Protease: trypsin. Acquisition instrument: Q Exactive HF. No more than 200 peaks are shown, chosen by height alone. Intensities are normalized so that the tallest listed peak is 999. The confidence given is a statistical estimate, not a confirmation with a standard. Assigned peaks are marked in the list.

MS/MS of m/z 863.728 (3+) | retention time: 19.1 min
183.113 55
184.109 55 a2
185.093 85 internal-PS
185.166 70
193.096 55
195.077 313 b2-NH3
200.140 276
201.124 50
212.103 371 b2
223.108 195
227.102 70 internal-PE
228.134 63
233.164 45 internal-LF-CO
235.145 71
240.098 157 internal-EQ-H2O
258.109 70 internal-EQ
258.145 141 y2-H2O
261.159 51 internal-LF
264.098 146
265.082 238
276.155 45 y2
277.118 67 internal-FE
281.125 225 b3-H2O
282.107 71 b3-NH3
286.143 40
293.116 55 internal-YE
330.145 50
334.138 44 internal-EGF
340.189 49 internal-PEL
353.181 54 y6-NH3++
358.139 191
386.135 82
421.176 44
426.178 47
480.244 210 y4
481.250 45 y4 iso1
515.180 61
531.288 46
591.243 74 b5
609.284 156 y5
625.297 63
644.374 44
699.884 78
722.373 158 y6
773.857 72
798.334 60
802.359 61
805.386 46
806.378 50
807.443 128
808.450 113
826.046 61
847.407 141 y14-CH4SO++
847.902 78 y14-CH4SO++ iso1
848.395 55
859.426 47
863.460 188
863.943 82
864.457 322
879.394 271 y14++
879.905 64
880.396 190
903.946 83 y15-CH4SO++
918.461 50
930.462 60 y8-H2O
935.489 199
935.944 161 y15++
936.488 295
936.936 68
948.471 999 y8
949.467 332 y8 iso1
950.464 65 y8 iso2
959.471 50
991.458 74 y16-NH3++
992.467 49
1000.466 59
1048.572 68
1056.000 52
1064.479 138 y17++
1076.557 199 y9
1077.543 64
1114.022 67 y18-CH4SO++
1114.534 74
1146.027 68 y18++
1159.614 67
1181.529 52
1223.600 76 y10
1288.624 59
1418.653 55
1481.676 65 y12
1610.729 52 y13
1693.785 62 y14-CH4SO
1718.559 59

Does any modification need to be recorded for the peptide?
Yes. To be listed: oxidation on M12.

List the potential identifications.
#1 NPSYEQLFEEEM(ox)KPELEGFEK [0.99]

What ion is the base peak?
m/z 948.471 is assigned as y8, that is, the last 8 residues (PELEGFEK), charge 1+.